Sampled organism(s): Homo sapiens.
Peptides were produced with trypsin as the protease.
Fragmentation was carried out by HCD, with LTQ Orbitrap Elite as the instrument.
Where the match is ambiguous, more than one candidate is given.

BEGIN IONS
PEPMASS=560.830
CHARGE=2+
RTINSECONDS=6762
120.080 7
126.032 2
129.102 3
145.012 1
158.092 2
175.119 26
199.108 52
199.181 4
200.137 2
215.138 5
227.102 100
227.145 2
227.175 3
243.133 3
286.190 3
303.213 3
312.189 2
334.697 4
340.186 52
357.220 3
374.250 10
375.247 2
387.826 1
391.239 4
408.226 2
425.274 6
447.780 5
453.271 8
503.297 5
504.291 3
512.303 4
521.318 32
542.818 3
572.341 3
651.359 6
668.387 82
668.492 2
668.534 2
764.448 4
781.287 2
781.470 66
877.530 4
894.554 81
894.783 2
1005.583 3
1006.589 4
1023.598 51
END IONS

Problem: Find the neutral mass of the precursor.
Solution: 1119.645 Da, from (m/z − 1.00728) × 2.

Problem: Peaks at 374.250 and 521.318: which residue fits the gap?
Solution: With a residue mass of 147.068, phenylalanine (F) matches the gap of 147.068.

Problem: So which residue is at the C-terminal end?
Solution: Arginine, i.e. R.

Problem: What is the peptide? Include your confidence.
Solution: PELLFFAKR
Probability: 0.99

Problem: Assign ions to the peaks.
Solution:
- y1, 175.119
- y2, 303.213
- y3, 374.250
- y4, 521.318
- y5, 668.387
- y5++, 334.697
- y6, 781.470
- y6++, 391.239
- y7, 894.554
- y7++, 447.780
- y8, 1023.598
- y8++, 512.303
- b2, 227.102
- b3, 340.186
- b4, 453.271
- y1-NH3, 158.092
- y2-NH3, 286.190
- y3-NH3, 357.220
- y4-NH3, 504.291
- y5-NH3, 651.359
- y6-NH3, 764.448
- y7-NH3, 877.530
- y8-H2O, 1005.583
- y8-H2O++, 503.297
- a2, 199.108
- a3, 312.189
- a4, 425.274
- internal LL-CO, 199.181
- internal AK, 200.137
- internal EL-CO, 215.138
- internal LL, 227.175
- internal EL, 243.133
- internal LFF, 408.226
- imm F, 120.080

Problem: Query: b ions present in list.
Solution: b2, b3 and b4.

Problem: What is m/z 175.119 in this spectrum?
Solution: At m/z 175.119 the ion is y1, which denotes the last residue (R), charge 1+.